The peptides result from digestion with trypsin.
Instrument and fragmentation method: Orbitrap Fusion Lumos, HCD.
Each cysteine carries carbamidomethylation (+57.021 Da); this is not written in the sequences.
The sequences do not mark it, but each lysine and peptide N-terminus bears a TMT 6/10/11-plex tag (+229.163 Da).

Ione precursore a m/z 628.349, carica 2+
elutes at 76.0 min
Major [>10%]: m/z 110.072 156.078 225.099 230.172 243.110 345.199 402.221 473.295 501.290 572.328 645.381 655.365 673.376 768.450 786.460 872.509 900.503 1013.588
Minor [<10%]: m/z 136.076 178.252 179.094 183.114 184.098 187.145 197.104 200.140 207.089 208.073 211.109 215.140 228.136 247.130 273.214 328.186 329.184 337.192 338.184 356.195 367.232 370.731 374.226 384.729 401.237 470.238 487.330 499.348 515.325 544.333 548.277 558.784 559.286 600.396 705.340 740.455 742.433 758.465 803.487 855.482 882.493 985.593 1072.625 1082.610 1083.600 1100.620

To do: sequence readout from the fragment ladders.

Precursor m/z = 628.349, charge = 2+, neutral mass = 1254.683 Da.

y ions in order from the C-terminus, measured from water plus a proton (19.018):
y1 156.078: +137.060 = H
y2 243.110: +87.032 = S
y3 356.195: +113.085 = L/I
y4 470.238: +114.043 = N
Gap between the last y ion and the whole peptide (MH+): 785.45 = an unassigned stretch

b ladder (N-terminus first), start = proton (1.007):
b1 345.199: +344.192 = D with the terminal +229.16
b2 402.221: +57.022 = G
b3 501.290: +99.069 = V
b4 572.328: +71.038 = A
b5 673.376: +101.048 = T
b6 786.460: +113.084 = L/I
b7 900.503: +114.043 = N
b8 1013.588: +113.085 = L/I
b9 1100.620: +87.032 = S
Step from the last b ion to MH+ less water: 137.06 = H

It matches DGVATLNLSH, which is 1254.677 Da by calculation. The mass differences alone cannot distinguish L from I.

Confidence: very strong
Matched peaks: [(110.072, "imm H"), (156.078, "y1"), (187.145, "internal TL-28"), (200.140, "internal LN-28"), (215.140, "internal TL"), (225.099, "y2-18"), (228.136, "internal LN"), (230.172, "whole tag"), (243.110, "y2"), (329.184, "internal TLN"), (338.184, "y3-18"), (345.199, "b1"), (356.195, "y3"), (374.226, "a2"), (402.221, "b2"), (470.238, "y4"), (473.295, "a3"), (501.290, "b3"), (544.333, "a4"), (572.328, "b4"), (645.381, "a5"), (655.365, "b5-18"), (673.376, "b5"), (758.465, "a6"), (768.450, "b6-18"), (786.460, "b6"), (872.509, "a7"), (882.493, "b7-18"), (900.503, "b7"), (985.593, "a8"), (1013.588, "b8"), (1072.625, "a9"), (1082.610, "b9-18"), (1083.600, "b9-17"), (1100.620, "b9")]